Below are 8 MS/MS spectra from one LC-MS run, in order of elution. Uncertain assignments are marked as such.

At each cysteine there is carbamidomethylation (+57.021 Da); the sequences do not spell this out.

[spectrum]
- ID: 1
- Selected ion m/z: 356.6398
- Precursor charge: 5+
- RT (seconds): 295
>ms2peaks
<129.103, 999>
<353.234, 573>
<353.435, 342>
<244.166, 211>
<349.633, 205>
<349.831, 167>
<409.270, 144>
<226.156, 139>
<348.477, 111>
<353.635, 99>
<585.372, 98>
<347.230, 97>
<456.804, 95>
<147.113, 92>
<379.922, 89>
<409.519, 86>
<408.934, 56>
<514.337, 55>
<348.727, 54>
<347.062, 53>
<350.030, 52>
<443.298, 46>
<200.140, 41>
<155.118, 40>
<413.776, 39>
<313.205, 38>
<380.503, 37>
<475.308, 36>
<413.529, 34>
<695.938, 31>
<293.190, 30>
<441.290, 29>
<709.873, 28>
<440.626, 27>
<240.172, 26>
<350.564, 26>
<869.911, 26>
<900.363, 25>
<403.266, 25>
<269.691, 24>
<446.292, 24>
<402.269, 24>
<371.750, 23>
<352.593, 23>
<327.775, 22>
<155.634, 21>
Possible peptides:
  KKVAKSPKKAKAAAKPK 99%
Measured neutral mass: 1778.163 Da
Fragment assignments: b2 2+ at 129.103; y1 at 147.113; int AK at 200.140; y2-H2O at 226.156; b2-NH3 at 240.172; y2 at 244.166; b5-NH3 2+ at 269.691; y6 2+ at 293.190; b6-NH3 2+ at 313.205; y7-NH3 2+ at 348.727; p-NH3 5+ at 353.234; p-NH3 5+ iso1 at 353.435; p-NH3 5+ iso2 at 353.635; y11 3+ at 379.922; y12 3+ at 408.934; y4 at 443.298; y9 2+ at 456.804; y14 3+ at 475.308; y5 at 514.337; y6 at 585.372

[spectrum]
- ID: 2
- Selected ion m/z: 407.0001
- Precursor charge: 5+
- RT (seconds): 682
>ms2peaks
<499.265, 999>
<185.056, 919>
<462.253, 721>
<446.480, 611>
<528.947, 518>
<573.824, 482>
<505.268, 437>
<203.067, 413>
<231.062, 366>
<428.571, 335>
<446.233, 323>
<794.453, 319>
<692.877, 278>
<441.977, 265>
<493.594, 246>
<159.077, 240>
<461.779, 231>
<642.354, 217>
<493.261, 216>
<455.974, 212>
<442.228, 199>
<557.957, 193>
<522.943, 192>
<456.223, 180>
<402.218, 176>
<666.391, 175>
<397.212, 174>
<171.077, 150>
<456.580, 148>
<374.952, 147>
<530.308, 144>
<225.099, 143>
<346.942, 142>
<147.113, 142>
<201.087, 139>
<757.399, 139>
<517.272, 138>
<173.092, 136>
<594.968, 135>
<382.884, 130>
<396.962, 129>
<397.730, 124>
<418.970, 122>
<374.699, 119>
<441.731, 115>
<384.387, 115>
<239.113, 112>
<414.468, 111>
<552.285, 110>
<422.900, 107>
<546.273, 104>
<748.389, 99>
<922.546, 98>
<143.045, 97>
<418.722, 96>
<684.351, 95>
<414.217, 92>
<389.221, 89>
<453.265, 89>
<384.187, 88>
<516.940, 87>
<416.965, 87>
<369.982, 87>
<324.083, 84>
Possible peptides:
  DDQSAETHSHKQSRLYK selected as M+1 90%
Measured neutral mass: 2029.964 Da (M+1 peak)
Fragment assignments: y1 at 147.113; int SA at 159.077; int AE-CO at 173.092; int AE at 201.087; a2 at 203.067; int HS at 225.099; b2 at 231.062; int TH at 239.113; y9 3+ at 382.884; y6-NH3 2+ at 389.221; y6 2+ at 397.730; y10 3+ at 428.571; y7-NH3 2+ at 453.265; y7 2+ at 461.779; y11 3+ at 462.253; y12 3+ at 505.268; y13 3+ at 528.947; y8 2+ at 530.308; y14 3+ at 557.957; y9 2+ at 573.824; y10 2+ at 642.354; y5 at 666.391; y11 2+ at 692.877; y12-H2O 2+ at 748.389; y12 2+ at 757.399; y6 at 794.453; y7 at 922.546

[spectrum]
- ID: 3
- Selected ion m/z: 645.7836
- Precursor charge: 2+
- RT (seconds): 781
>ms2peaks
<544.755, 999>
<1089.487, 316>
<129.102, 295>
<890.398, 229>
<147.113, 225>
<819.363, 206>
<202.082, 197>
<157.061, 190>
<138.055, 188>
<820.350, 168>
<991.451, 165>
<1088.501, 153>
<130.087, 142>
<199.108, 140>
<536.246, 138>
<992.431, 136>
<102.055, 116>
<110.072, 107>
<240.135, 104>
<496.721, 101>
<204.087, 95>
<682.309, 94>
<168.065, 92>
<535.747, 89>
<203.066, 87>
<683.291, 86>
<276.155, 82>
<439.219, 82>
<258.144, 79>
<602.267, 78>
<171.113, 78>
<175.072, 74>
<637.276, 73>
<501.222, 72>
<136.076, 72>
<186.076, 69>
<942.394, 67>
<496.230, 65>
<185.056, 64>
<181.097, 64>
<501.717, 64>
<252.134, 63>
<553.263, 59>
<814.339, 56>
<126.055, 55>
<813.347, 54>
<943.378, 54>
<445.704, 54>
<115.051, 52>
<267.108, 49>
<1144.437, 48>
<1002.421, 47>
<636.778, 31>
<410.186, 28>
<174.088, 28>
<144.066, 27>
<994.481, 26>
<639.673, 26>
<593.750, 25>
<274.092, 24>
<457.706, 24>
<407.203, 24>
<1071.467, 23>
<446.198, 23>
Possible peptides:
  SN[Deamidated]PTAHENYEK 99%
Measured neutral mass: 1289.553 Da
Fragment assignments: imm(E) at 102.055; imm(H) at 110.072; y1-H2O at 129.102; y1-NH3 at 130.087; imm(Y) at 136.076; y1 at 147.113; int PT-CO at 171.113; a2 at 175.072; int PT-H2O at 181.097; b2-H2O at 185.056; int PT at 199.108; b2 at 203.066; y2-H2O at 258.144; int HE at 267.108; y2 at 276.155; int PTAH at 407.203; y6 2+ at 410.186; y3 at 439.219; y7 2+ at 445.704; y8 2+ at 496.230; y9-H2O 2+ at 535.747; y9-NH3 2+ at 536.246; y9 2+ at 544.755; y4 at 553.263; y10-NH3 2+ at 593.750; y10 2+ at 602.267; p-H2O 2+ at 636.778; p-NH3 2+ at 637.276; y5 at 682.309; y6 at 819.363; y7 at 890.398; y8 at 991.451; y9-NH3 at 1071.467; y9 at 1088.501

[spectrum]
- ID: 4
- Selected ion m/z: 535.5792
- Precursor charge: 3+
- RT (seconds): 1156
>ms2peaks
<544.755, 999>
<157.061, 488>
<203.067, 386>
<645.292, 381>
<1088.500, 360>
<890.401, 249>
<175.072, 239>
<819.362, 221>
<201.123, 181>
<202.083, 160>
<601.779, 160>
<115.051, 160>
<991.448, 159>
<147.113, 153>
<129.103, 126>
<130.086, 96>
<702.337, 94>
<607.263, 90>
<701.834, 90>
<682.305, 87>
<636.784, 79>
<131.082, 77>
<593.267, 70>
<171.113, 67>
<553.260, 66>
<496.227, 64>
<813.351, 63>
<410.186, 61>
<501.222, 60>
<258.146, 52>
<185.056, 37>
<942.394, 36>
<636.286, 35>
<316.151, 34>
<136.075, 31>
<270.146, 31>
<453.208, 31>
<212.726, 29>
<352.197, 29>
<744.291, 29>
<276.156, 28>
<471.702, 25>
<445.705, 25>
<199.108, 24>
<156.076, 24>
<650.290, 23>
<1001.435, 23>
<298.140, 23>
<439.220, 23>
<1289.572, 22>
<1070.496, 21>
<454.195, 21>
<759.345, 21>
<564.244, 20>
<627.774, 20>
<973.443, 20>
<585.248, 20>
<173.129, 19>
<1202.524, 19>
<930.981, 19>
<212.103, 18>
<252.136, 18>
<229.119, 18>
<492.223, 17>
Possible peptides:
  SDISNPTAHENYEK 99%
Measured neutral mass: 1603.716 Da
Fragment assignments: y1-H2O at 129.103; y1-NH3 at 130.086; imm(Y) at 136.075; y1 at 147.113; int PT-CO at 171.113; int IS-CO at 173.129; a2 at 175.072; b2-H2O at 185.056; int PT at 199.108; int IS at 201.123; int SN at 202.083; b2 at 203.067; int NP at 212.103; int DI at 229.119; int PTA-H2O at 252.136; y2-H2O at 258.146; int PTA at 270.146; y2 at 276.156; b3-H2O at 298.140; b3 at 316.151; y6 2+ at 410.186; y3 at 439.220; y7 2+ at 445.705; b9-H2O 2+ at 453.208; y8 2+ at 496.227; y9 2+ at 544.755; y4 at 553.260; y10-NH3 2+ at 593.267; y10 2+ at 601.779; y11-H2O 2+ at 636.286; y11-NH3 2+ at 636.784; y11 2+ at 645.292; int PTAHEN at 650.290; y5 at 682.305; y12 2+ at 701.834; y12 2+ iso1 at 702.337; y13 2+ at 759.345; y6 at 819.362; y7 at 890.401; y8-H2O at 973.443; y8 at 991.448; y9-H2O at 1070.496; y9 at 1088.500; y11 at 1289.572

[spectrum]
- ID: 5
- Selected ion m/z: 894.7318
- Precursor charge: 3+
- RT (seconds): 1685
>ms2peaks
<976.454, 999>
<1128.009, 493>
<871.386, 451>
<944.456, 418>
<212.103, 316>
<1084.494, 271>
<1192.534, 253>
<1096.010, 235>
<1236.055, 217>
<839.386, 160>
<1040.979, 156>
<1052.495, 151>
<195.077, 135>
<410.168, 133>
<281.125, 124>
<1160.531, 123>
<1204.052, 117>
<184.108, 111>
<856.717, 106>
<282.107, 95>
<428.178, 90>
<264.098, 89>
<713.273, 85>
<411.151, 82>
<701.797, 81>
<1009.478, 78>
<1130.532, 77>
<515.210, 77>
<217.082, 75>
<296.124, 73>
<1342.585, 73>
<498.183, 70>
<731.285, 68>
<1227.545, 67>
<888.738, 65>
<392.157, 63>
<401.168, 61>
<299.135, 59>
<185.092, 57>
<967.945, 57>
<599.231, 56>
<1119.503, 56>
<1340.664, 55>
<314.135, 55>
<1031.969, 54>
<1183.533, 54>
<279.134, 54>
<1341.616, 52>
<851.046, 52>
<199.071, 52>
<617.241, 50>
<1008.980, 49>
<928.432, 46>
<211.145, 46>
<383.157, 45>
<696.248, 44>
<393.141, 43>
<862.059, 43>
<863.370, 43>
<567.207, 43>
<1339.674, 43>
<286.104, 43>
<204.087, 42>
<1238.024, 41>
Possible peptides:
  NPSESSEPIPLESREEYM[Oxidation]NGMNR 55%
  NPSESSEPIPLESREEYMNGM[Oxidation]NR 35%
The peaks do not settle the modification site.
Measured neutral mass: 2681.174 Da
Fragment assignments, taking the likeliest candidate: a2 at 184.108; int PS at 185.092; b2-NH3 at 195.077; int SE-H2O at 199.071; int PI at 211.145; b2 at 212.103; int SE at 217.082; b3-H2O at 281.125; b3-NH3 at 282.107; int PSE-H2O at 296.124; b3 at 299.135; int PSE at 314.135; int PSES at 401.168; b4-H2O at 410.168; b4-NH3 at 411.151; b4 at 428.178; b5-NH3 at 498.183; b5 at 515.210; int PSESSE at 617.241; y11 2+ at 701.797; b7-H2O at 713.273; b7 at 731.285; y14-CH4SO 2+ at 839.386; y22 3+ at 856.717; y14 2+ at 871.386; y16-CH4SO 2+ at 944.456; y16-NH3 2+ at 967.945; y16 2+ at 976.454; y17-CH4SO 2+ at 1008.980; y17-CH4SO 2+ iso1 at 1009.478; y17-H2O 2+ at 1031.969; y17 2+ at 1040.979; y18-CH4SO 2+ at 1052.495; y18 2+ at 1084.494; y19-CH4SO 2+ at 1096.010; y19-NH3 2+ at 1119.503; y19 2+ at 1128.009; y20-CH4SO 2+ at 1160.531; y20-H2O 2+ at 1183.533; y20 2+ at 1192.534; y21-CH4SO 2+ at 1204.052; y21 2+ at 1236.055

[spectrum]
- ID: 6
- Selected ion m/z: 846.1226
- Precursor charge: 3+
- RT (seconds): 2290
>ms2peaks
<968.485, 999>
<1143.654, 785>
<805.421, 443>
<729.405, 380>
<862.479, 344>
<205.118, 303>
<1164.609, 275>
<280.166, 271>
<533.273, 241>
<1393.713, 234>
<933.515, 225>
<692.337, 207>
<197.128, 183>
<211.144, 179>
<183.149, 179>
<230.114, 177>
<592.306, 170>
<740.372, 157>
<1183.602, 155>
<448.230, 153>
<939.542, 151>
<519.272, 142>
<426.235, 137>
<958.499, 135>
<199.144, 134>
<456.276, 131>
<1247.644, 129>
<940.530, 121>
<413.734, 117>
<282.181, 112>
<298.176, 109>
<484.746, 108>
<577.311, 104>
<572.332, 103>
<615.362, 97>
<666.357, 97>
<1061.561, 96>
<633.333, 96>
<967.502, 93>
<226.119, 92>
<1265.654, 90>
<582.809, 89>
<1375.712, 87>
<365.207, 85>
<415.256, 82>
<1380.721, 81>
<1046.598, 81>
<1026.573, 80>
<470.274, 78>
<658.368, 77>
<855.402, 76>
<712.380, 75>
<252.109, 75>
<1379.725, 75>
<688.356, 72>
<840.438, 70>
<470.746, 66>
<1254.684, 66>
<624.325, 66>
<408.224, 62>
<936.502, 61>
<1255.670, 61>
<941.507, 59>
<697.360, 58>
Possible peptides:
  LNPTHQ[Deamidated]IYPVTQPLAPVHNPISV 80%
  LN[Deamidated]PTHQIYPVTQPLAPVHNPISV 20%
The peaks do not settle the modification site.
Measured neutral mass: 2535.346 Da
Fragment assignments, taking the likeliest candidate: int PL-CO at 183.149; int PV at 197.128; y2 at 205.118; int PL at 211.144; int QP at 226.119; int TQ at 230.114; int HN at 252.109; int PVT-H2O at 280.166; int PLA at 282.181; int PVT at 298.176; b4-H2O at 408.224; y4 at 415.256; b4 at 426.235; int PVHN at 448.230; b8 2+ at 484.746; b9 2+ at 533.273; y11 2+ at 572.332; b10 2+ at 582.809; int PLAPVH at 615.362; b11-H2O 2+ at 624.325; b11 2+ at 633.333; int PVHNPI at 658.368; y6 at 666.357; b12-H2O 2+ at 688.356; b6 at 692.337; b12 2+ at 697.360; b7 at 805.421; y8 at 862.479; y9 at 933.515; b8 at 968.485; y10 at 1046.598; b19 2+ at 1061.561; y11 at 1143.654; b10 at 1164.609; b11-H2O at 1247.644; y12-NH3 at 1254.684; b11 at 1265.654; b12-H2O at 1375.712; b12 at 1393.713

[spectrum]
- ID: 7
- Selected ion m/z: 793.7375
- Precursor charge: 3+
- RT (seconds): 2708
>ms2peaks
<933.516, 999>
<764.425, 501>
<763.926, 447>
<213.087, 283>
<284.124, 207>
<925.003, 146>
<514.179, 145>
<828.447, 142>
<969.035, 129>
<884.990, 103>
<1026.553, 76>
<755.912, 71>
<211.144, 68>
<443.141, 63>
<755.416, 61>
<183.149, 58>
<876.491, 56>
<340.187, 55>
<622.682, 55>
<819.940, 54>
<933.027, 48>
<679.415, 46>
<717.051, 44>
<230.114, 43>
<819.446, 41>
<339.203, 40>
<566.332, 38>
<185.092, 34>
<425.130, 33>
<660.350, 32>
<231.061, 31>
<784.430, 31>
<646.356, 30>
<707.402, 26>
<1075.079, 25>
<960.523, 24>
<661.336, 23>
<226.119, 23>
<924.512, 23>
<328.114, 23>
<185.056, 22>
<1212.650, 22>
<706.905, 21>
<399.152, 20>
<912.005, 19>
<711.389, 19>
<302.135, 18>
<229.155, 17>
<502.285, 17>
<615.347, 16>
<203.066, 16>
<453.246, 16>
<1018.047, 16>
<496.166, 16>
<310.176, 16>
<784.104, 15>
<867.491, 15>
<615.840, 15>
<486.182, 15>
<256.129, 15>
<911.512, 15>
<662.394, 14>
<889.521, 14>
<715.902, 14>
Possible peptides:
  DDPDAPLQ[Deamidated]PVTPLQLFEGRRN 65%
  DDPDAPLQPVTPLQ[Deamidated]LFEGRRN 15%
  DDPDAPLQPVTPLQLFEGRRN[Deamidated] 5%
The peaks do not settle the modification site.
Measured neutral mass: 2378.191 Da
Fragment assignments, taking the likeliest candidate: int PL-CO at 183.149; int DP-CO at 185.092; a2 at 203.066; int PL at 211.144; int DP at 213.087; b2 at 231.061; int PDA at 284.124; b3 at 328.114; int PLQ at 339.203; int PLQ[Deamidated] at 340.187; int DPDA at 399.152; b4-H2O at 425.130; b4 at 443.141; a5 at 486.182; b5-H2O at 496.166; y4 at 502.285; b5 at 514.179; y10 2+ at 615.347; y19 3+ at 717.051; y13-NH3 2+ at 755.416; y13-NH3 2+ iso1 at 755.912; y13 2+ at 763.926; y13 2+ iso1 at 764.425; y14-H2O 2+ at 819.446; y14-NH3 2+ at 819.940; y14 2+ at 828.447; y15 2+ at 884.990; y16-H2O 2+ at 924.512; y16-NH3 2+ at 925.003; y16 2+ at 933.516; y17-NH3 2+ at 960.523; y17 2+ at 969.035; y18 2+ at 1026.553; y19 2+ at 1075.079; y10-NH3 at 1212.650

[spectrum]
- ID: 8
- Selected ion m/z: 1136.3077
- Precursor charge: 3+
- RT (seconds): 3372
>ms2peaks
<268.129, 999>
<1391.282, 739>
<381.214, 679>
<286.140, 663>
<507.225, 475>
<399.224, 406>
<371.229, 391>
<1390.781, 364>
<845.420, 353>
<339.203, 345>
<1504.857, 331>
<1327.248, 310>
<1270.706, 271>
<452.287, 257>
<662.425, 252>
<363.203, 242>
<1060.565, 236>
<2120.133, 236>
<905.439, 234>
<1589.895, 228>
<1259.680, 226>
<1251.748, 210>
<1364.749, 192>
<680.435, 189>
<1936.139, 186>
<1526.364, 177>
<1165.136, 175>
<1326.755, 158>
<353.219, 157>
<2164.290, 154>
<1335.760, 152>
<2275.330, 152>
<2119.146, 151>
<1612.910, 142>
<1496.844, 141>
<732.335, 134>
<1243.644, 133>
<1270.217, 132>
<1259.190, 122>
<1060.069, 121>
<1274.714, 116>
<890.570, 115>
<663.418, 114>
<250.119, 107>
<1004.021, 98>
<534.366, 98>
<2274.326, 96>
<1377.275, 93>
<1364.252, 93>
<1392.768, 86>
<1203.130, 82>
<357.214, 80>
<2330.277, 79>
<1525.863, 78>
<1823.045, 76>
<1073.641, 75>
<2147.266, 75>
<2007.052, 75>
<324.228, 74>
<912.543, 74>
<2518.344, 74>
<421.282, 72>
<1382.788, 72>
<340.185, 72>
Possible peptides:
  SPTIPFFDPQIPKLTDLENLHLPLPLLQPL 90%
Measured neutral mass: 3405.901 Da
Fragment assignments: b3-H2O at 268.129; b3 at 286.140; int LPL at 324.228; y3-H2O at 339.203; y3-NH3 at 340.185; y3 at 357.214; a4 at 371.229; b4-H2O at 381.214; b4 at 399.224; int LPLP at 421.282; y4-H2O at 452.287; int PFFD at 507.225; int PLPLL at 534.366; int PLPLLQ at 662.425; y6-NH3 at 663.418; y6 at 680.435; int PFFDPQ at 732.335; y8 at 890.570; b8 at 905.439; y19-H2O 2+ at 1073.641; b11 at 1243.644; y22 2+ at 1251.748; b22 2+ at 1259.190; b24 2+ at 1364.252; b24 2+ iso1 at 1364.749; y24 2+ at 1382.788; y26 2+ at 1504.857; b27 2+ at 1525.863; b27 2+ iso1 at 1526.364; b28 2+ at 1589.895; y19-NH3 at 2147.266; y19 at 2164.290

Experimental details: The sample was prepared from Homo sapiens. Breast milk peptide extracts analysed by HPLC-high resolution MS/MS on a Q Exactive instrument; peptides matched to bovine milk proteins. The sample: material: breast milk. Ion dissociation was performed by HCD.